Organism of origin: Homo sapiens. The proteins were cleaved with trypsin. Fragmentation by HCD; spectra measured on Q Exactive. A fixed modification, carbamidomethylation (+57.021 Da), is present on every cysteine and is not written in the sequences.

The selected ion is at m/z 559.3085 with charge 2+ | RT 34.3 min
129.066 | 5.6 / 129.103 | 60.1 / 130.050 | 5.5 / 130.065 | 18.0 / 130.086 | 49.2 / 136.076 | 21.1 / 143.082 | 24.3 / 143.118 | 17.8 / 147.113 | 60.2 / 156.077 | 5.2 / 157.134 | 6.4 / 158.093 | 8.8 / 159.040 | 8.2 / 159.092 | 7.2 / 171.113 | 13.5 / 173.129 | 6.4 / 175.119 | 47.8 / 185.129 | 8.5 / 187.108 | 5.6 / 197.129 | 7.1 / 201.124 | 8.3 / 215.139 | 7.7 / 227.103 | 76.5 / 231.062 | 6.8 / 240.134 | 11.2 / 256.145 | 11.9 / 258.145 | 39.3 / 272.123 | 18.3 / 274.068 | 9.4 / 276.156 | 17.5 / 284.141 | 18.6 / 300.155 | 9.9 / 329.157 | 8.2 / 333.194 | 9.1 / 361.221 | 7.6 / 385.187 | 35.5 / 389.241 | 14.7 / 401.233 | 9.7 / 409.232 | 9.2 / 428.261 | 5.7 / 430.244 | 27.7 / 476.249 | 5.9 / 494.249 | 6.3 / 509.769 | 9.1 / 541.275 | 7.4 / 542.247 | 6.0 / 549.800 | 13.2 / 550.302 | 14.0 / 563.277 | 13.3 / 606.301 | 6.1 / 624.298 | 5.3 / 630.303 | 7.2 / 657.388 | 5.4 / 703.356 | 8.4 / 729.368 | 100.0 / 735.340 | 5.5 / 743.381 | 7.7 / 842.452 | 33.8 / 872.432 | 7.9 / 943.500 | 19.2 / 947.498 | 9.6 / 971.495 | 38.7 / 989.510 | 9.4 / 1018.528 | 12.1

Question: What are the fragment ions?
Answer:
- 147.113: y1 +K
- 276.156: y2 +Q[Deamidated]
- 389.241: y3 +I
- 947.498: y7
- 1018.528: y8 +A
- 509.769: y8(2+)
- 171.113: b2 +VA
- 428.261: b4 +TR
- 729.368: b6 +WD
- 842.452: b7 +I
- 971.495: b8 +Q[Deamidated]
- 129.103: y1-H2O
- 130.086: y1-NH3
- 258.145: y2-H2O
- 143.118: a2
- 943.500: a8
- 550.302: parent-H2O(2+)
- 159.092: W immonium

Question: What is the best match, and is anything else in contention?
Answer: VATRWDIQ[Deamidated]K (almost certain)

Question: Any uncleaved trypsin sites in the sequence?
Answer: Cleavage did not occur after R4; the total is 1.

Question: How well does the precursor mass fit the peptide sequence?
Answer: From the calculated m/z, 559.3037, an error of +8.7 ppm follows.

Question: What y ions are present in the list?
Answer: y1, y2, y3, y7 and y8.

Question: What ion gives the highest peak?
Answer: The peak at m/z 729.368 is the ion b6, which here means the first 6 residues (VATRWD), charge 1+.